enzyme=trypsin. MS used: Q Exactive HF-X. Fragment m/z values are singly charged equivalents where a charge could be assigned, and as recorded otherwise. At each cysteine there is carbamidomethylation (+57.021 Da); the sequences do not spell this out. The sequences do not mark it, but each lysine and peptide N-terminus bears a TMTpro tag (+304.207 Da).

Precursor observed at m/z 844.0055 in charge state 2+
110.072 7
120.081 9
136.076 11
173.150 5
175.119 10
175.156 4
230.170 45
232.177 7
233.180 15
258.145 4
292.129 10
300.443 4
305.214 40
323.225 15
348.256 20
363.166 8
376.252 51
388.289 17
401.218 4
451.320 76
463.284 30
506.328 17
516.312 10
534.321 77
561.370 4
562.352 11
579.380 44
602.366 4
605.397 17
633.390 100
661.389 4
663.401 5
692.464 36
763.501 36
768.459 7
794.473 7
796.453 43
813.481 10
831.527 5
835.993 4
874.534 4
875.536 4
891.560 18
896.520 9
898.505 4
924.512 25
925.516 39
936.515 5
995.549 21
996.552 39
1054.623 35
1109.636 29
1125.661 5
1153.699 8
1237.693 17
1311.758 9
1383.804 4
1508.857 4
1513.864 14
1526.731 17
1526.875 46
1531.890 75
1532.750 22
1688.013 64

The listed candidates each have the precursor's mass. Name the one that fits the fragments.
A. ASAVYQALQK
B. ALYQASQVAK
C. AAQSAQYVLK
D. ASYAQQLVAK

ASAVYQALQK, labeled A. Matches (b and y ions) = 15 for A, 3 for B, 3 for C and 4 for D.

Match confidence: 99%
Matched peaks:
633.39 b4
534.32 b3
451.32 y1
376.25 b1
579.38 y2
796.45 b5
305.21 tag ion
763.50 y4
692.46 y3
1054.62 y6
463.28 b2
924.51 b6
995.55 b7
348.26 a1
891.56 y5
605.40 a4
506.33 a3
562.35 y2-NH3
136.08 imm(Y)
292.13 int. YQ
516.31 b3-H2O
1311.76 y9
896.52 a6
363.17 int. YQA
1153.70 y7
768.46 a5
561.37 y2-H2O
875.54 y5-NH3 13C
874.53 y5-NH3
258.15 int. SAV